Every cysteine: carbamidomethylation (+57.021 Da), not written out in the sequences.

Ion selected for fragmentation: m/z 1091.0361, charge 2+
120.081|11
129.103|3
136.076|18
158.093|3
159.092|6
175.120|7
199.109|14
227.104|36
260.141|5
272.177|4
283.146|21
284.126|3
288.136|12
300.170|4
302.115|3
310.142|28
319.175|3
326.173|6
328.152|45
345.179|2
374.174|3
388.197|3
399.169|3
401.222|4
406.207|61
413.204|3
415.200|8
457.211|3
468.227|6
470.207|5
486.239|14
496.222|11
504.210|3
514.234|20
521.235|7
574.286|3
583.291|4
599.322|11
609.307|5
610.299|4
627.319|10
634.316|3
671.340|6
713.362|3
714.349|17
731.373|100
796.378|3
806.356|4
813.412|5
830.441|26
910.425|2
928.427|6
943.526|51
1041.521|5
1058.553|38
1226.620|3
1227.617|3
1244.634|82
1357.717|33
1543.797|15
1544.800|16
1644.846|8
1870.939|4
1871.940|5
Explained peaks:
731.373,y7
1244.634,y11
406.207,y4
943.526,y9
328.152,int(PET)
1058.553,y10
227.104,int(PE)
1357.717,y12
310.142,int(PET-H2O)
830.441,y8
283.146,a2
514.234,int(PETW)
136.076,Imm-Y
714.349,y7-NH3
1544.800,y13 M+1
1543.797,y13
199.109,int(PE-CO)
288.136,int(TW)
120.081,Imm-F
627.319,int(PETWI)
415.200,int(IWD)
1644.846,y14
175.120,y1
521.235,y5
159.092,Imm-W
326.173,int(PLD)
1871.940,y16 M+1
1041.521,y10-NH3
260.141,int(TW-CO)
813.412,y8-NH3
300.170,int(WI)
401.222,int(TWI)
1870.939,y16
272.177,int(WI-CO)
806.356,b6-H2O
713.362,y7-H2O
319.175,y3
1227.617,y11-NH3
413.204,int(PLDS)
504.210,y5-NH3
374.174,int(FPE)
388.197,y4-H2O
634.316,y6
302.115,int(WD)
1226.620,y11-H2O
158.093,y1-NH3
Matches:
1. YFPETWIWDLVPLDSSGR (0.99)
Theoretical neutral mass: 2180.0579 Da
Error: -0.1 ppm
Intensity explained: 89%
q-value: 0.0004
Taxon: Zalophus californianus
Order not fixed by the main ion series: Y1-F2, P3-E4, S16-G17

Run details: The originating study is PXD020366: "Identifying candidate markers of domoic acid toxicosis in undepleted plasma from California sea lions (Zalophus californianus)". This one is from Zalophus californianus. Experimental condition: material: plasma, undepleted. Peptides were generated by digestion with trypsin. The experiment used Orbitrap Fusion Lumos as its mass spectrometer.